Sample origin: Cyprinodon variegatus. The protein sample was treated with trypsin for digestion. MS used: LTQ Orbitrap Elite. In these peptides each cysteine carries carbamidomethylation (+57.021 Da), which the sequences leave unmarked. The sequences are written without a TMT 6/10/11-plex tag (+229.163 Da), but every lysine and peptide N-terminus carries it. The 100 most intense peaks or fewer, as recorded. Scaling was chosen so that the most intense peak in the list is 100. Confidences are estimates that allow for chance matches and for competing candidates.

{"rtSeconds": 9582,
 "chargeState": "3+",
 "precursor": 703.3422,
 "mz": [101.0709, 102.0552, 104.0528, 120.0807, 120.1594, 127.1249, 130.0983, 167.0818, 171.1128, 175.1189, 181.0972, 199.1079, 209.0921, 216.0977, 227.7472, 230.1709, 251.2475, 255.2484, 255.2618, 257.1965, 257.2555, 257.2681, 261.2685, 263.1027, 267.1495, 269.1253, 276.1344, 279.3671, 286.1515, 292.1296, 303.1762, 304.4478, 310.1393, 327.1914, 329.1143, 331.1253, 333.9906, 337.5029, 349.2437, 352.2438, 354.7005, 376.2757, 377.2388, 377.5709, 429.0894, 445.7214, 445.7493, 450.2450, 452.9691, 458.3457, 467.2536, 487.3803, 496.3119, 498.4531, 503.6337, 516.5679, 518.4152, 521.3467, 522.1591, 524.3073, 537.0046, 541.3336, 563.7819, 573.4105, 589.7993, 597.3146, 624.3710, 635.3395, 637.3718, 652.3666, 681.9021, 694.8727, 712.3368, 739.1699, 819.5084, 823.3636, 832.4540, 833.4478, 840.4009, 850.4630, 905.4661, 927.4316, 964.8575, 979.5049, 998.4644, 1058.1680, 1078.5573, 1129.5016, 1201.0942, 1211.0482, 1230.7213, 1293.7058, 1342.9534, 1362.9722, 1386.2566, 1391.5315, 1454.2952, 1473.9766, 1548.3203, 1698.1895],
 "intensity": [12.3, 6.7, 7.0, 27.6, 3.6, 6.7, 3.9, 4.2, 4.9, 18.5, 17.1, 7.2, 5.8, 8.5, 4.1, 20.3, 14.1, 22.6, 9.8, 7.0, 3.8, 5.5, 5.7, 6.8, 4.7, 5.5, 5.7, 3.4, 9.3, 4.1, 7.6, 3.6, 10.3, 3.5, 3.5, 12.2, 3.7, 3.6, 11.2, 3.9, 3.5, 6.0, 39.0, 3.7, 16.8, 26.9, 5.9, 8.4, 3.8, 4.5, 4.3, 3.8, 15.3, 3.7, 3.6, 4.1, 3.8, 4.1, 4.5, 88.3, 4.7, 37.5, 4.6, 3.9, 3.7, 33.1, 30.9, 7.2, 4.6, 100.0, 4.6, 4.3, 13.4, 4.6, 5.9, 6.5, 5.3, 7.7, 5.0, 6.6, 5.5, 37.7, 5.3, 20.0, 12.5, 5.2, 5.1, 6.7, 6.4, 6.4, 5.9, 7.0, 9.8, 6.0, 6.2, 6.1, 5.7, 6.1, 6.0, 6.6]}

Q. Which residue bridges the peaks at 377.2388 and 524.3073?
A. The difference is 147.0685, which corresponds to phenylalanine (F), residue mass 147.0684.

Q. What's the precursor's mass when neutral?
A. The calculation (m/z − 1.00728) × 3 returns 2107.005 Da.

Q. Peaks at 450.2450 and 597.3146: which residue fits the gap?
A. The observed gap, 147.0696, agrees with the residue mass of phenylalanine (F), 147.0684.

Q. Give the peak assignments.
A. 175.1189 -> y1 +R, 303.1762 -> y2 +Q, 450.2450 -> y3 +F, 597.3146 -> y4 +F, 712.3368 -> y5 +D, 840.4009 -> y6 +Q, 927.4316 -> y7 +S, 998.4644 -> y8 +A, 1129.5016 -> y9 +M, 377.2388 -> b1 +F, 524.3073 -> b2 +F, 652.3666 -> b3 +Q, 850.4630 -> b5 +PT, 979.5049 -> b6 +E, 286.1515 -> y2-NH3, 823.3636 -> y6-NH3, 635.3395 -> b3-NH3, 832.4540 -> b5-H2O, 833.4478 -> b5-NH3, 349.2437 -> a1, 496.3119 -> a2, 624.3710 -> a3, 171.1128 -> internal PT-CO, 181.0972 -> internal PT-H2O, 199.1079 -> internal PT, 216.0977 -> internal SQ, 263.1027 -> internal DF, 276.1344 -> internal FQ, 331.1253 -> internal SQD, 101.0709 -> immonium Q, 102.0552 -> immonium E, 104.0528 -> immonium M, 120.0807 -> immonium F, 230.1709 -> intact tag, 127.1249 -> reporter

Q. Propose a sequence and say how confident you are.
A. FFQPTEMASQDFFQR, probability 0.99